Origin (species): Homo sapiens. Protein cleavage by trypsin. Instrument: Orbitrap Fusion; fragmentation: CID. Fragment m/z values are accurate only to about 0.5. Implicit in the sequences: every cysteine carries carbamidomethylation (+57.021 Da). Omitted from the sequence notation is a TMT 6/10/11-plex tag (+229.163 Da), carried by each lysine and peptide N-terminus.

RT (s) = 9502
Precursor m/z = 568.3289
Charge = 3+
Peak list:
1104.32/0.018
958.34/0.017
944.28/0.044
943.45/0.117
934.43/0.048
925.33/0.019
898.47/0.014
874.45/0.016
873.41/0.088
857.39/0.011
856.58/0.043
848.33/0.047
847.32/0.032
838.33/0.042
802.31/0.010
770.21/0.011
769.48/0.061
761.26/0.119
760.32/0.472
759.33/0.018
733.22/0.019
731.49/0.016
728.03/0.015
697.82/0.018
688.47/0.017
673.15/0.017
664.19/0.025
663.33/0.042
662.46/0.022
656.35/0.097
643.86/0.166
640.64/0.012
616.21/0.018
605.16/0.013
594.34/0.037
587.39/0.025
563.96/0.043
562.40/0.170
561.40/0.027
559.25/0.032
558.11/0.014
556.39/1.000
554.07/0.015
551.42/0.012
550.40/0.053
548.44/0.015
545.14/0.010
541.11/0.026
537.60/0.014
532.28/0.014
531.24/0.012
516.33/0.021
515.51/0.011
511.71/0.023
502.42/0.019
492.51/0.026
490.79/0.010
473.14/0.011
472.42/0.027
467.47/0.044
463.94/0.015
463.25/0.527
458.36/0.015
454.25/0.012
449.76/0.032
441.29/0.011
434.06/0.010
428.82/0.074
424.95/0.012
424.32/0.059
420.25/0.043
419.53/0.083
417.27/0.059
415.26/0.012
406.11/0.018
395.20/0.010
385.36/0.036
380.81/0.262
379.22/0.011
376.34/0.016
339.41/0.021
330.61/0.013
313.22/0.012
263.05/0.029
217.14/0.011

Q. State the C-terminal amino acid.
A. Arginine, symbol R.

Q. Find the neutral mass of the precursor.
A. That works out to 1701.965 Da: (m/z − 1.00728) × 3.

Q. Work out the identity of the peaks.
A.
| m/z | ion |
|---|---|
| 417.27 | y3 +NQR |
| 516.33 | y4 +V |
| 663.33 | y5 +F |
| 760.32 | y6 +P |
| 380.81 | y6++ |
| 847.32 | y7 +S |
| 424.32 | y7++ |
| 934.43 | y8 +S |
| 656.35 | b4 |
| 769.48 | b5 +L |
| 856.58 | b6 +S |
| 428.82 | b6++ |
| 943.45 | b7 +S |
| 472.42 | b7++ |
| 594.34 | b9++ +PF |
| 643.86 | b10++ +V |
| 463.25 | b7-H2O++ |
| 562.40 | precursor-H2O+++ |
| 761.26 | y6 13C |
| 857.39 | b6 13C |
| 944.28 | b7 13C |

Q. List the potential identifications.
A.
1. LLAELSSPFVNQR: confident

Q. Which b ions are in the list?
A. b4, b5, b6, b7, b9 and b10.

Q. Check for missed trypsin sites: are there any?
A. No missed cleavages.

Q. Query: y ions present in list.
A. y3, y4, y5, y6, y7 and y8.

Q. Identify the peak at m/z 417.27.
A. The peak at m/z 417.27 is y3: the last 3 residues (NQR), charge 1+.